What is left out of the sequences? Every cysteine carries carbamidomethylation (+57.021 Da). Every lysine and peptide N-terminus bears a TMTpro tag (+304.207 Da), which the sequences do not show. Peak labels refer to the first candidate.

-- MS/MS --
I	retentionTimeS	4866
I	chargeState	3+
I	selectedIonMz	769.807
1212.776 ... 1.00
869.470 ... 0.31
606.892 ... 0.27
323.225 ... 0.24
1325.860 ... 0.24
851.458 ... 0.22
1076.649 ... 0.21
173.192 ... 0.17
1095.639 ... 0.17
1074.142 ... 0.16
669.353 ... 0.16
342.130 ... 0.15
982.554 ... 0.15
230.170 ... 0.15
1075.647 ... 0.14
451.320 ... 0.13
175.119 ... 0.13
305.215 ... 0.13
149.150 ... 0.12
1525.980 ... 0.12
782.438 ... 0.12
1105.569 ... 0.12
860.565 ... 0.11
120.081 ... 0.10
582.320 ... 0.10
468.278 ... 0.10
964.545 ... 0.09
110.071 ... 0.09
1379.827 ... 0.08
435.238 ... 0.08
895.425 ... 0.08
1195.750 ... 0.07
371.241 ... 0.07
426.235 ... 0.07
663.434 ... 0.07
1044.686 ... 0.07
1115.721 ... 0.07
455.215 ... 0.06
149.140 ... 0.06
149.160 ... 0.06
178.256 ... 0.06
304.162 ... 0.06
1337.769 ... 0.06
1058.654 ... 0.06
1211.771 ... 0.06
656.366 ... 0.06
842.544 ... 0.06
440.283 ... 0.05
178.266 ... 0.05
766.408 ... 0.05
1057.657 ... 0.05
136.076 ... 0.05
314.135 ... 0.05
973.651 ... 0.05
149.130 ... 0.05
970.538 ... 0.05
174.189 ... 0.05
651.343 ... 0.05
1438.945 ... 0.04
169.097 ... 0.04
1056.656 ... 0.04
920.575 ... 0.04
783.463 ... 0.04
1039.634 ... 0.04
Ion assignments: y1 +R at 175.119; y3 +PV at 371.241; y5 +GK at 860.565; y6 +L at 973.651; y7 +A at 1044.686; y8 +A at 1115.721; y9 +P at 1212.776; y9^2 at 606.892; y10 +L at 1325.860; y10^2 at 663.434; y11 +I at 1438.945; y12 +S at 1525.980; y15^2 +NSL at 920.575; b1 +Y at 468.278; b2 +N at 582.320; b3 +S at 669.353; b4 +L at 782.438; b5 +S at 869.470; b6 +I at 982.554; b7 +L at 1095.639; y9-NH3 at 1195.750; b3-H2O at 651.343; b5-H2O at 851.458; b6-H2O at 964.545; a1 at 440.283; internal PA at 169.097; internal PAALGK at 842.544; imm Y at 136.076; whole tag at 305.215
Possible identities:
  YNSLSILPAALGKPVR	0.99
Elemental formula: C94[13C]14H181N23[15N]4O27; Backbone bonds with an ion: 13 of 15; Protein match: Prostamide/prostaglandin F synthase (Prxl2b, Q9DB60); Residues: 108-123; Residues the ladder does not order: G12-K13, P14-V15

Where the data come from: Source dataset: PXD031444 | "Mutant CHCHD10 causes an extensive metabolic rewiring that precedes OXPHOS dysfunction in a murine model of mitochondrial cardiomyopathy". Species sampled: Mus musculus. Sample details: material: heart. The digestion used trypsin. The spectra come from Orbitrap Fusion Lumos, and fragmentation was by HCD.